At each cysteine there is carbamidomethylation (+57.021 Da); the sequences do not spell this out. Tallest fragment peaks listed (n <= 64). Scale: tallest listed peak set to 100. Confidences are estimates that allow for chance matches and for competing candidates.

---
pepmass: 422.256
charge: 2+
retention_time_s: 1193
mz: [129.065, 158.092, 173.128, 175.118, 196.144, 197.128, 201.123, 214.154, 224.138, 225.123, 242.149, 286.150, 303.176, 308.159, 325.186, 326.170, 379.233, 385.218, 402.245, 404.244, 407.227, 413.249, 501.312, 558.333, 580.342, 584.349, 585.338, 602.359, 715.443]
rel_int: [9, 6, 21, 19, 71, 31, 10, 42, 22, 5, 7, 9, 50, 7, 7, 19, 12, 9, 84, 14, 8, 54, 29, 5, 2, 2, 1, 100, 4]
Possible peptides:
1. QITVVGAR - firm, 99%
Protein match: UvrABC system protein A (uvrA, A0QYW4); Protein positions: 623-630; Protein's organism: Mycolicibacterium smegmatis; Residues the ladder does not order: G6-A7
Fragment assignments: 175.12 is y1, 303.18 is y3, 402.25 is y4, 501.31 is y5, 602.36 is y6, 715.44 is y7, 242.15 is b2, 158.09 is y1-17, 286.15 is y3-17, 385.22 is y4-17, 584.35 is y6-18, 585.34 is y6-17, 224.14 is b2-18, 225.12 is b2-17, 325.19 is b3-18, 326.17 is b3-17, 580.34 is b6-18, 214.15 is a2, 413.25 is prec-18^2, 129.07 is internal GA, 173.13 is internal TV-28, 201.12 is internal TV

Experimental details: The sample material stems from Mycolicibacterium smegmatis. Recorded for this sample: material: cells; genotype: CarD-FLAG; treatment: anhydrotetracycline induction; dose: 1 ng/mL anhydrotetracycline; time: exponential phase (6 h); medium: Middlebrook 7H9 with 0.2% glycerol and 0.05% Tween 80; extract: anti-FLAG immunoprecipitation eluate. For digestion, trypsin was used. Fragment spectra were generated by HCD and measured on Orbitrap Fusion Lumos.